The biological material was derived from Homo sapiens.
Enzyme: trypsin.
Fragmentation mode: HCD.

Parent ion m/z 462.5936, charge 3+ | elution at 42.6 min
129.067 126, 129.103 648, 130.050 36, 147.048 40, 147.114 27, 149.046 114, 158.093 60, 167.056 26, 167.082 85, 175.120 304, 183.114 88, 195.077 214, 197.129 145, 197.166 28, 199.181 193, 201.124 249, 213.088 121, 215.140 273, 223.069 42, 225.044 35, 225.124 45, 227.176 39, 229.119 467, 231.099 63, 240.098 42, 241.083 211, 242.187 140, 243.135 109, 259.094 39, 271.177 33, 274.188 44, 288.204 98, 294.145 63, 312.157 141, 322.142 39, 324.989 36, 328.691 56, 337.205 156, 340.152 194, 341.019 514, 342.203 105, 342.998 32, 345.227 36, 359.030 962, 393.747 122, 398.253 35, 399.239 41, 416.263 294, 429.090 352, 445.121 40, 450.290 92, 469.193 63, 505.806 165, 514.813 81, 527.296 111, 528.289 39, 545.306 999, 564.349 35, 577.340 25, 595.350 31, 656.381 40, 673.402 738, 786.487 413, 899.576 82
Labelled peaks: y1-NH3 (158.09) | y1 (175.12) | int(IL-CO) (199.18) | int(EV-CO) (201.12) | int(EI-CO) (215.14) | int(EI-H2O) (225.12) | int(IL) (227.18) | int(EV) (229.12) | a2 (231.10) | b2-H2O (241.08) | int(LK) (242.19) | int(EI) (243.14) | b2 (259.09) | y2-NH3 (271.18) | y2 (288.20) | y5-NH3^2 (328.69) | y5^2 (337.21) | b3-H2O (340.15) | int(VEI) (342.20) | y6^2 (393.75) | y3-H2O (398.25) | y3-NH3 (399.24) | y3 (416.26) | y7^2 (450.29) | b4-H2O (469.19) | y8-H2O^2 (505.81) | y8^2 (514.81) | y4-H2O (527.30) | y4 (545.31) | y9^2 (564.35) | y5-NH3 (656.38) | y5 (673.40) | y6 (786.49) | y7 (899.58)
Assignment: EEVEILKEQIR
Confidence: very high, 99%
Calculated mass: 1384.7562 Da; Mass error: +2.0 ppm; Share of listed intensity explained: 60%; Protein match: TSC22 domain family protein 3 (TSC22D3, Q99576); Protein's organism: Homo sapiens; Measured neutral mass: 1384.759 Da; Residues the ladder does not order: none